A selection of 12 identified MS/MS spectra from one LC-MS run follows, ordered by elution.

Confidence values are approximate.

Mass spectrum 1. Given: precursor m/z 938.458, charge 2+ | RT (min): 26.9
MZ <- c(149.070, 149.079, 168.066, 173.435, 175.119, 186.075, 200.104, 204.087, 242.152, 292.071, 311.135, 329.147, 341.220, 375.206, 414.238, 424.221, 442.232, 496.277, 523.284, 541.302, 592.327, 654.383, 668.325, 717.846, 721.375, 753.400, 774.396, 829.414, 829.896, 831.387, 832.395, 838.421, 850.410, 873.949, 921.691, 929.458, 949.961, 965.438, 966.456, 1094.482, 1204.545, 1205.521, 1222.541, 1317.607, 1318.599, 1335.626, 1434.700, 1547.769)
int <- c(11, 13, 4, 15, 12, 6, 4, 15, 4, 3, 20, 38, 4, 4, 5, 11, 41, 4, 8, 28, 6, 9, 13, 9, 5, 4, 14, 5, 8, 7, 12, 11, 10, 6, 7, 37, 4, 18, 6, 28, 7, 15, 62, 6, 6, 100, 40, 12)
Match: EAQLVIQEDEEC[+58.0055]KKR
Confidence: probable
Other contenders: -
Identified fragments:
y(10) 1335.626
y(9) 1222.541
b(4) 442.232
y(11) 1434.700
b(3) 329.147
precursor-H2O^2 929.458
y(8) 1094.482
b(5) 541.302
b(3)-H2O 311.135
y(7) 965.438
y(9)-NH3 1205.521
y(12)^2 774.396
y(10)^2 668.325
y(1) 175.119
y(6)-H2O 832.395
y(12) 1547.769
y(13)^2 838.421
b(4)-H2O 424.221
y(6) 850.410
b(6) 654.383
y(11)^2 717.846
b(5)-H2O 523.284
y(13)-NH3^2 829.896
y(9)-H2O 1204.545
y(14)^2 873.949
y(7) M+1 966.456
y(10)-NH3 1318.599
y(4) 592.327
y(10)-H2O 1317.607
a(4) 414.238
y(5) 721.375
y(13)-H2O^2 829.414
internal QL 242.152
internal QLV 341.220
internal AQ 200.104

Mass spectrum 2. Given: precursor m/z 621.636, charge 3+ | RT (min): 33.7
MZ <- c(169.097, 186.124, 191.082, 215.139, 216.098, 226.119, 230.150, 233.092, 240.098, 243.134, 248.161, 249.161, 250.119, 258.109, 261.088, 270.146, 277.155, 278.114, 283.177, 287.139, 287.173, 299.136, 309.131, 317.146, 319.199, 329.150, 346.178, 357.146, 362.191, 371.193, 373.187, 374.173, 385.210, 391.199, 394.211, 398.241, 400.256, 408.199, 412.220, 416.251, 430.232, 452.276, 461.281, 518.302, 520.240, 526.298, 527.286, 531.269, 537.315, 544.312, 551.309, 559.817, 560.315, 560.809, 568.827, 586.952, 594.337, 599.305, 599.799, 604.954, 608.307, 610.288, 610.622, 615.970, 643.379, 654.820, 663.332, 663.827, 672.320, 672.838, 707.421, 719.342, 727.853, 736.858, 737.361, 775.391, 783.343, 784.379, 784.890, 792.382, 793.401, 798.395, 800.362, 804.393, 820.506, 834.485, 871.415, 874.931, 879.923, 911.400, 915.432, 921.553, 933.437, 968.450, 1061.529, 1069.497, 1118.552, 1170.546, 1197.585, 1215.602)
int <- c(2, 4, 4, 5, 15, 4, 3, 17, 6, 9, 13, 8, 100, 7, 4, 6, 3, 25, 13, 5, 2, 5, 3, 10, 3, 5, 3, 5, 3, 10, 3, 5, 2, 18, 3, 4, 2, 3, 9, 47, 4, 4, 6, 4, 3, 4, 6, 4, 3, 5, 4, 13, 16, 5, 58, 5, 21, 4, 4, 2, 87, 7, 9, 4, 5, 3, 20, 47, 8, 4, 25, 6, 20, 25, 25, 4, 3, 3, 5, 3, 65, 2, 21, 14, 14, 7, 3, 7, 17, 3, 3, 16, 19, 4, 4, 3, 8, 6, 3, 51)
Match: NYLEQPGKEC[+58.0055]VQPATK
Confidence: probable
Other contenders: -
Identified fragments:
a(2) 250.119
y(11)^2 608.307
y(14)^2 793.401
y(11) 1215.602
y(4) 416.251
y(12)-NH3^2 663.827
y(13)^2 M+1 737.361
y(13)^2 736.858
b(2) 278.114
y(12)-H2O^2 663.332
y(13)-H2O^2 727.853
y(8) 933.437
b(3) 391.199
y(7) 804.393
internal PGK 283.177
y(2) 248.161
internal LEQ 371.193
internal LE 243.134
internal PGKE 412.220
y(10) 1118.552
internal YL-CO 249.161
internal EQ 258.109
y(15)^2 874.931
y(5)-NH3 527.286
internal PAT 270.146
internal EQ-H2O 240.098
y(6) 643.379
y(14)-NH3^2 784.890
y(5) 544.312
b(3)-NH3 374.173
internal LE-CO 215.139
y(9)^2 531.269
b(2)-NH3 261.088
y(5)-H2O 526.298
y(9) 1061.529
internal GK 186.124
y(11)-NH3^2 599.799
internal QP 226.119
y(11)-H2O^2 599.305
y(4)-H2O 398.241
y(11)-H2O 1197.585
b(4) 520.240
y(2)-H2O 230.150
internal YL 277.155
y(3) 319.199
y(8)-H2O 915.432
b(3)-H2O 373.187
internal PA 169.097

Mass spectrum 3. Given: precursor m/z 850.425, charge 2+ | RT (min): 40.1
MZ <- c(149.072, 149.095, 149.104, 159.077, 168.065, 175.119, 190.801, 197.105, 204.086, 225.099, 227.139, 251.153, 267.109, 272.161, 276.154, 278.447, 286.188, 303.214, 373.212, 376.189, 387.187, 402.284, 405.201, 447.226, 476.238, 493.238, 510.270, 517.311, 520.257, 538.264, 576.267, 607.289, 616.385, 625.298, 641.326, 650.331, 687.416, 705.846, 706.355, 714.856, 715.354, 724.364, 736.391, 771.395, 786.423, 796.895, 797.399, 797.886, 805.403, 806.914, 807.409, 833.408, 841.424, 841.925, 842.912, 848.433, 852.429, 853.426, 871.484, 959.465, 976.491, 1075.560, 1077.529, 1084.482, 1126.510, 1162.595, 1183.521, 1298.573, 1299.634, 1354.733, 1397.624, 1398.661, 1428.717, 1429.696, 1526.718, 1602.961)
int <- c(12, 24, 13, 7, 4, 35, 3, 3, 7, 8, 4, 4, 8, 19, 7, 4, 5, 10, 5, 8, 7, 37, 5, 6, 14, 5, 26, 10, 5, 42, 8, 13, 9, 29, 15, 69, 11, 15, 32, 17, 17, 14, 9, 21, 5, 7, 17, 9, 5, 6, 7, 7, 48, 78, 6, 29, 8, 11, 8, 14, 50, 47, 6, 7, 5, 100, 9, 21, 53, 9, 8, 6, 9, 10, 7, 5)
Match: SALEHSVQC[+58.0055]AVDVKR
Confidence: probable
Other contenders: -
Identified fragments:
y(10) 1162.595
precursor-NH3^2 841.925
y(11)^2 650.331
y(8) 976.491
precursor-H2O^2 841.424
y(9) 1075.560
b(5) 538.264
y(3) 402.284
y(1) 175.119
b(7)-H2O 706.355
b(6) 625.298
y(7) 848.433
a(5) 510.270
b(12) 1298.573
y(13)^2 771.395
b(3) 272.161
y(12)^2 M+1 715.354
y(12)^2 714.856
y(11)-H2O^2 641.326
y(12)-H2O^2 705.846
b(7) 724.364
y(8)-NH3 959.465
b(6)-H2O 607.289
y(6) 687.416
y(4) 517.311
y(2) 303.214
y(5) 616.385
b(8) 852.429
internal EH 267.109
internal HS 225.099
b(2) 159.077
y(14)^2 M+1 807.409
b(10) 1084.482
y(14)^2 806.914
b(5)-H2O 520.257
y(2)-NH3 286.188
internal HS-CO 197.105

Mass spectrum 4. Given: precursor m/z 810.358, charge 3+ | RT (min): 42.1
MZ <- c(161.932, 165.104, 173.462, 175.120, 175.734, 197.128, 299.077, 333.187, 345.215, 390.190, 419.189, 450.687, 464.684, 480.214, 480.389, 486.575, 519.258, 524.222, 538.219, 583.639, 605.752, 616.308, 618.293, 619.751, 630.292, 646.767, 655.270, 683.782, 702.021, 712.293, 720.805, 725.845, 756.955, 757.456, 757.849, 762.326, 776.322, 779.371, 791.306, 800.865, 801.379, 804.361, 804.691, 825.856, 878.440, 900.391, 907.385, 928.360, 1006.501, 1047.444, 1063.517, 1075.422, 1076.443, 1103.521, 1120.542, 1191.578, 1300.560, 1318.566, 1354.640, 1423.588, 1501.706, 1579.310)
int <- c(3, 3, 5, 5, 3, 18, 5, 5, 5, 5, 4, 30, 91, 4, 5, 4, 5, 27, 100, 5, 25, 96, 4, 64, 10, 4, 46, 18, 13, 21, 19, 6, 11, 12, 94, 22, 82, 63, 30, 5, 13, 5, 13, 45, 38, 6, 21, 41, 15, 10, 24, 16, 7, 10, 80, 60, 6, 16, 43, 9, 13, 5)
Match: TRENEC[+58.0055]HFYAGGQVYPGEASR
Confidence: probable
Other contenders: -
Identified fragments:
b(8)^2 538.219
y(6) 616.308
b(7)^2 464.684
b(13)^2 776.322
y(11) 1120.542
b(9)^2 619.751
y(7) 779.371
y(12) 1191.578
b(10)^2 655.270
b(14)^2 825.856
y(13) 1354.640
b(7) 928.360
y(8) 878.440
b(6) 791.306
y(10) 1063.517
b(12)^2 712.293
b(15)^2 907.385
b(11)^2 683.782
b(8) 1075.422
y(9) 1006.501
precursor-NH3^3 804.691
y(14) 1501.706
a(8) 1047.444
b(5) 630.292
y(11)-NH3 1103.521
b(12) 1423.588
b(8) M+1 1076.443
y(16)^2 900.391
internal C[+58.0055]H 299.077
precursor-H2O^3 804.361
y(1) 175.120
y(3) 333.187
y(5) 519.258
y(7)^2 390.190

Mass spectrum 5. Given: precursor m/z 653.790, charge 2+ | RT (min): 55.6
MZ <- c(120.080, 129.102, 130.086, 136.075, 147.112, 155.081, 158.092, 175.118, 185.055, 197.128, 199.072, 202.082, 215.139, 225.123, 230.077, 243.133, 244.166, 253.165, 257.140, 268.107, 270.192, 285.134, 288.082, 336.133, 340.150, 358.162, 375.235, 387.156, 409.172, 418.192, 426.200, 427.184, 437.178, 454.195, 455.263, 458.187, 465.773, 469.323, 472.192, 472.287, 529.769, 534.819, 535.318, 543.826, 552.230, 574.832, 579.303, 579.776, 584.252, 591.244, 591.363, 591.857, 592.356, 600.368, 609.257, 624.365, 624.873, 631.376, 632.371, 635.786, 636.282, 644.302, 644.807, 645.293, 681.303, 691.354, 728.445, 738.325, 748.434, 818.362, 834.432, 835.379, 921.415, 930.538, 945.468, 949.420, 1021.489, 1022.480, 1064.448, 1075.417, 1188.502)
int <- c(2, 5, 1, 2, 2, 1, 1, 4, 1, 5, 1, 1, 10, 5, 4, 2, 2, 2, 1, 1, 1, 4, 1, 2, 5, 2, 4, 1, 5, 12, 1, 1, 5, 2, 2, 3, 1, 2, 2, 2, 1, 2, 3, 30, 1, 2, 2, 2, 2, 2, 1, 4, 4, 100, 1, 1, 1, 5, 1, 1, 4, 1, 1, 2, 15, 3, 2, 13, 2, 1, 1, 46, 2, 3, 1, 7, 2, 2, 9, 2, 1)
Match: ELDNPGPFTC[+58.0055]R
Confidence: probable
Other contenders: -
Identified fragments:
y(7) 835.379
y(5) 681.303
y(6) 738.325
y(7)^2 418.192
a(2) 215.139
y(9) 1064.448
y(8) 949.420
b(2)-H2O 225.123
y(3) 437.178
b(3)-H2O 340.150
y(1) 175.118
F immonium 120.080
b(2) 243.133
y(2) 336.133
y(4) 584.252
b(3) 358.162
b(4)-H2O 454.195
b(6)-NH3 609.257
b(5)-NH3 552.230
y(1)-NH3 158.092

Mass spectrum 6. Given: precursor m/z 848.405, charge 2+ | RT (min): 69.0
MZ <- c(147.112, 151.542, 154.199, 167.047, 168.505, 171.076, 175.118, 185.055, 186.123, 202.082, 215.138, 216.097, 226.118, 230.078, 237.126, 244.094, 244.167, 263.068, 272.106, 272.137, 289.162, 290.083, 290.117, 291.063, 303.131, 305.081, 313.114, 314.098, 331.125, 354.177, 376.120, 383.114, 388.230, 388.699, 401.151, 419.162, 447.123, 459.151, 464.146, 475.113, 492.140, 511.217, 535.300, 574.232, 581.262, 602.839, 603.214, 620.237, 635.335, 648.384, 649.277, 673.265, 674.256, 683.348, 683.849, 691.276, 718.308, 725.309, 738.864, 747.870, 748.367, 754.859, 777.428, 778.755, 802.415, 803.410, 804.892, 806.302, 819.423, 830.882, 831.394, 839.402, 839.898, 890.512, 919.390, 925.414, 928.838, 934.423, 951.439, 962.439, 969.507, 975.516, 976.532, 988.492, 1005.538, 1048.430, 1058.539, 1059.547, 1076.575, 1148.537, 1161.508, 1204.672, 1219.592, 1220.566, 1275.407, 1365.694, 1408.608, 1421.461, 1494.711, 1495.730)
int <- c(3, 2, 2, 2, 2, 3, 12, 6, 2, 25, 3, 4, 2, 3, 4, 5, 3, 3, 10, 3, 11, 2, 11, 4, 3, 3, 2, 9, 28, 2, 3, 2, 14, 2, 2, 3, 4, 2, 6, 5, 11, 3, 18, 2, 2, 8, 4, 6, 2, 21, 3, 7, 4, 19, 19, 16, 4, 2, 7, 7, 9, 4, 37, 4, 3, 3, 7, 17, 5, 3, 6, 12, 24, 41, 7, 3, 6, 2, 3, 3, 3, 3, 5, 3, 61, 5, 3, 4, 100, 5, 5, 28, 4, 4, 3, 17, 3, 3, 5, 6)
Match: SNEC[+58.0055]KADIELFVNR
Confidence: probable
Other contenders: -
Identified fragments:
y(9) 1076.575
y(8) 1005.538
y(7) 890.512
y(6) 777.428
b(3) 331.125
y(10) 1204.672
b(2) 202.082
precursor-NH3^2 839.898
y(5) 648.384
y(11)^2 M+1 683.849
y(11)^2 683.348
y(4) 535.300
b(7) 806.302
y(11) 1365.694
b(6) 691.276
y(3) 388.230
precursor-H2O^2 839.402
y(1) 175.118
internal C[+58.0055]K 290.117
b(4) 492.140
y(2) 289.162
y(12)^2 M+1 748.367
b(3)-NH3 314.098
y(10)^2 602.839
y(12)-H2O^2 738.864
b(8) 919.390
y(13)^2 804.892
b(6)-H2O 673.265
y(12)^2 747.870
y(12) M+1 1495.730
a(4) 464.146
b(5) 620.237
b(2)-NH3 185.055
b(9) 1048.430
b(4)-NH3 475.113
internal NE 244.094
y(12) 1494.711
b(10) 1161.508
b(5)-NH3 603.214
y(9)-NH3 1059.547
b(6)-NH3 674.256
internal NE-CO 216.097
internal EC[+58.0055] 291.063
internal EC[+58.0055]-CO 263.068
y(2)-NH3 272.137
a(3) 303.131
internal EC[+58.0055]K 419.162
b(10)^2 581.262
internal EC[+58.0055]K-H2O 401.151
b(3)-H2O 313.114

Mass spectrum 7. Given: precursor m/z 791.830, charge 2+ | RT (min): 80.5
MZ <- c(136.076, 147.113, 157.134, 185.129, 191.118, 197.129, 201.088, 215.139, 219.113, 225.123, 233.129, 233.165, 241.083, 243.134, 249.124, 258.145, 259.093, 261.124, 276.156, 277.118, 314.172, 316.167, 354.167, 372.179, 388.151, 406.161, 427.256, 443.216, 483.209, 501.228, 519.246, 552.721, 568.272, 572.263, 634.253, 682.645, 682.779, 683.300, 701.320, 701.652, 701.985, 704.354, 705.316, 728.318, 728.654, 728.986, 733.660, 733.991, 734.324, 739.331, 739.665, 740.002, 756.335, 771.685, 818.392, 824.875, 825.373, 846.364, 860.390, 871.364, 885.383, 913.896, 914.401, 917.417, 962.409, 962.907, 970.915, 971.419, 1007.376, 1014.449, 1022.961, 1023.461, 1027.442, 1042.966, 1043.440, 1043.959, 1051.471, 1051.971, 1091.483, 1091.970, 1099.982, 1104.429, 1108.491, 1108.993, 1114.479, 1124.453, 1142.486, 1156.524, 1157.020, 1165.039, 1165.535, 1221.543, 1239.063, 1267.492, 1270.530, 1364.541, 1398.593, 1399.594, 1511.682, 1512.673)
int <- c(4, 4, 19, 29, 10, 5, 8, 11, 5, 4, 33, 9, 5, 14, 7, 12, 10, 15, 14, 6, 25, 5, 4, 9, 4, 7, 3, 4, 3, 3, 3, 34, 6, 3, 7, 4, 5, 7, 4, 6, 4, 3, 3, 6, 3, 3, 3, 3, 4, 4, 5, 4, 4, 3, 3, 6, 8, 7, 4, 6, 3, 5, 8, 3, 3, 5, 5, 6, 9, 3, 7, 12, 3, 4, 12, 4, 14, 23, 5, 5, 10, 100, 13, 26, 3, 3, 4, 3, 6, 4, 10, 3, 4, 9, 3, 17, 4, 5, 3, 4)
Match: AFPYPC[+58.0055]YDEYTR
Confidence: probable
Other contenders: -
Identified fragments:
y(8) 1104.429
y(8)^2 552.721
y(10) 1364.541
a(2) 191.118
y(7) 1007.376
y(9) 1267.492
y(6) 846.364
y(9)^2 634.253
y(5) 683.300
y(4) 568.272
b(3) 316.167
b(2) 219.113
y(10)^2 682.779
Y immonium 136.076

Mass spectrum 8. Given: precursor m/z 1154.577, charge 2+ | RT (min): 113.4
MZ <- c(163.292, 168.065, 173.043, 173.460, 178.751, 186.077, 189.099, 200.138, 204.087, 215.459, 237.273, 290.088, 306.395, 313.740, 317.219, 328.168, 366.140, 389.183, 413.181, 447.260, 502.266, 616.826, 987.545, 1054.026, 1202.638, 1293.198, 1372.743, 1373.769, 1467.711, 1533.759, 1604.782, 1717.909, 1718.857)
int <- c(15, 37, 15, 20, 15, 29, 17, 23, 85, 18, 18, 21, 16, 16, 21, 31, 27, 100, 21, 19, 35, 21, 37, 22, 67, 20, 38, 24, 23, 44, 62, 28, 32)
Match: TTPYQIAC[+58.0055]GISQGLADNTVVAK
Confidence: probable
Other contenders: -
Identified fragments:
internal PYQ 389.183
y(12) 1202.638
y(16) 1604.782
y(15) 1533.759
y(14) 1372.743
y(10) 987.545
internal PYQI 502.266
y(14) M+1 1373.769
y(2)-H2O 200.138
y(3) 317.219

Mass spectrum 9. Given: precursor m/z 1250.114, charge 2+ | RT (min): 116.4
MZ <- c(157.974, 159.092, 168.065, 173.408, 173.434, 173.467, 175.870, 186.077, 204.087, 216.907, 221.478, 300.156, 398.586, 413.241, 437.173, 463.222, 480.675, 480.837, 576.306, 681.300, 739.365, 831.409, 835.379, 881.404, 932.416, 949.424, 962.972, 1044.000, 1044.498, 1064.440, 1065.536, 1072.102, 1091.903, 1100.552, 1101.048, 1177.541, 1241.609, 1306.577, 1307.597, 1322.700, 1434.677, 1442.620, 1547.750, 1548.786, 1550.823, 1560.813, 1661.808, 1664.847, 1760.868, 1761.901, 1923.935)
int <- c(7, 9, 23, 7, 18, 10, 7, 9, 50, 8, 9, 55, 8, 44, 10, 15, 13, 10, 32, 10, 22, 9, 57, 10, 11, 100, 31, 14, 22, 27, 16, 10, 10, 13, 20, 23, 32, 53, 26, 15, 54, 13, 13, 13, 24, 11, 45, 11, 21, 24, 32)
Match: DAILYYVNLKELDNPGPFTC[+58.0055]R
Confidence: probable
Other contenders: -
Identified fragments:
y(8) 949.424
y(7) 835.379
b(3) 300.156
y(12) 1434.677
y(11) 1306.577
y(14) 1661.808
b(4) 413.241
y(16) 1923.935
precursor-NH3^2 1241.609
b(5) 576.306
y(9) 1064.440
y(11) M+1 1307.597
b(13) 1550.823
b(15) 1761.901
y(10) 1177.541
y(17)^2 M+1 1044.498
b(6) 739.365
y(15) 1760.868
y(18)^2 M+1 1101.048
b(11) 1322.700
y(17)^2 1044.000
y(13) 1547.750
y(18)^2 1100.552
y(8)-NH3 932.416
b(14) 1664.847
y(3) 437.173
y(5) 681.300
y(14)^2 831.409

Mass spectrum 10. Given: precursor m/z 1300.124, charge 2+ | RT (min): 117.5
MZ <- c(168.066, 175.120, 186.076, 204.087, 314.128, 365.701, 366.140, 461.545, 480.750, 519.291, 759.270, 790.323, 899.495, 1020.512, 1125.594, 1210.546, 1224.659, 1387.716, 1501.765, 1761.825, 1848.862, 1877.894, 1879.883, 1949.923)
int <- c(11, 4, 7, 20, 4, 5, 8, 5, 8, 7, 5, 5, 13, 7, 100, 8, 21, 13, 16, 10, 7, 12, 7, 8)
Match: VC[+58.0055]LYLTSC[+58.0055]VNYVPEPENSALLR
Confidence: probable
Other contenders: -
Identified fragments:
y(10) 1125.594
y(11) 1224.659
y(13) 1501.765
y(12) 1387.716
y(8) 899.495
y(15) 1761.825
y(17) 1949.923
y(16) 1848.862
y(1) 175.120

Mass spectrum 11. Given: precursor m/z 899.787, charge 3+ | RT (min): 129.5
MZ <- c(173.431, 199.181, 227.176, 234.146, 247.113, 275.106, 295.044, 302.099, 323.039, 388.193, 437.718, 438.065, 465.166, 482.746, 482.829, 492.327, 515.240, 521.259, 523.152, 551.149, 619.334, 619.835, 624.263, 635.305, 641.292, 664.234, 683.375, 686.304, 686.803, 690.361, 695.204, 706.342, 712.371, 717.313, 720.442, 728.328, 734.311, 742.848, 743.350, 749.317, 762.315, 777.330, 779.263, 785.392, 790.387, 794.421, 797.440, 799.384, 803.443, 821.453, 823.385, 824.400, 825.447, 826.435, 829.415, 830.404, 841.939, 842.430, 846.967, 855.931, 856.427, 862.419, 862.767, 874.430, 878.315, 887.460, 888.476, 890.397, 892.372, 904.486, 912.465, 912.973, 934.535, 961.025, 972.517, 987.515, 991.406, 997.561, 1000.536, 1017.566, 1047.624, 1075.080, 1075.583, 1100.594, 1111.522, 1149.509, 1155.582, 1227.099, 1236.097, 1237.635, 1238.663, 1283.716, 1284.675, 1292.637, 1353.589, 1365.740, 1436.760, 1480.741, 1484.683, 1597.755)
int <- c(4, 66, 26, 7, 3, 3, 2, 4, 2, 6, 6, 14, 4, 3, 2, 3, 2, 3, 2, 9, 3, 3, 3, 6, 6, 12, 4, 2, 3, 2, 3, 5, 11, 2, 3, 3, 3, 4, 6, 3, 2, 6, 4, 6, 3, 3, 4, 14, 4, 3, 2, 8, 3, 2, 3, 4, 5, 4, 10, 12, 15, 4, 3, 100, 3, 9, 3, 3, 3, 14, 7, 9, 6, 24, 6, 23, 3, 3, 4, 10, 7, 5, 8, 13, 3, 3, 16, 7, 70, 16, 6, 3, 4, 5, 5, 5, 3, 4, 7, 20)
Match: LIC[+58.0055]C[+58.0055]DILDVLDKHLIPAANTGESK
Confidence: probable
Other contenders: -
Identified fragments:
y(9) 874.430
y(22)^2 1236.097
a(2) 199.181
b(2) 227.176
y(10) 987.515
b(13) 1597.755
y(21)^2 1155.582
y(12) 1237.635
y(9)-H2O 856.427
b(13)^2 799.384
internal C[+58.0055]C[+58.0055]D 438.065
y(17)^2 904.486
y(11) 1100.594
b(5) 664.234
b(14)^2 855.931
y(19)^2 1017.566
y(16)^2 846.967
internal IC[+58.0055]C[+58.0055]D 551.149
b(15)^2 M+1 912.973
y(20)^2 M+1 1075.583
y(22)^3 824.400
y(22)-H2O^2 1227.099
y(2) 234.146
b(15)^2 912.465
y(9)^2 437.718
y(6) 635.305
b(6) 777.330
b(3) 388.193
y(20)^2 1075.080
y(13) 1365.740
y(7) 706.342
y(23)^2 1292.637
y(13)^2 683.375
a(7) 862.419
y(15)^2 797.440
y(12)^2 M+1 619.835
a(6) 749.317
b(7) 890.397
y(5) 521.259
internal IC[+58.0055]-CO 247.113
b(13)-H2O^2 790.387
internal KHLI 492.327
y(12)^2 619.334
internal IC[+58.0055] 275.106
internal C[+58.0055]C[+58.0055]-CO 295.044
internal C[+58.0055]C[+58.0055] 323.039

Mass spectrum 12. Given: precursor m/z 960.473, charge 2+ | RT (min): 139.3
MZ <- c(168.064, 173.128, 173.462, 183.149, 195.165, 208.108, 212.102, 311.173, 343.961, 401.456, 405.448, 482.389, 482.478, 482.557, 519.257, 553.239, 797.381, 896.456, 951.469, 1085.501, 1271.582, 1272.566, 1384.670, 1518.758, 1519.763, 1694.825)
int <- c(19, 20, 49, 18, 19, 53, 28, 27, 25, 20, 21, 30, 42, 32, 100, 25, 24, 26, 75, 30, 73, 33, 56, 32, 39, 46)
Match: QPPNVILTC[+58.0055]VFWDMAK
Confidence: probable
Other contenders: -
Identified fragments:
b(5)-NH3 519.257
precursor-H2O^2 951.469
y(10) 1271.582
y(11) 1384.670
b(2)-H2O 208.108
y(14) 1694.825
y(10) M+1 1272.566
internal PN 212.102
internal PNV 311.173
y(7) 896.456
y(6) 797.381

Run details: Taxon: Mus musculus. Extracellular vesicles were isolated from embryonic day 10.5 placentas of control mice and mice with a uterine-specific Nodal knockout. Proteomes of the vesicles were compared to see whether they reflect impaired placentation and midgestational pregnancy complications. Experimental condition: material: placental extracellular vesicles; time: embryonic day 10.5; extract: size exclusion chromatography EVs, gel band. The proteins were cleaved with trypsin. Data were collected on Orbitrap Fusion.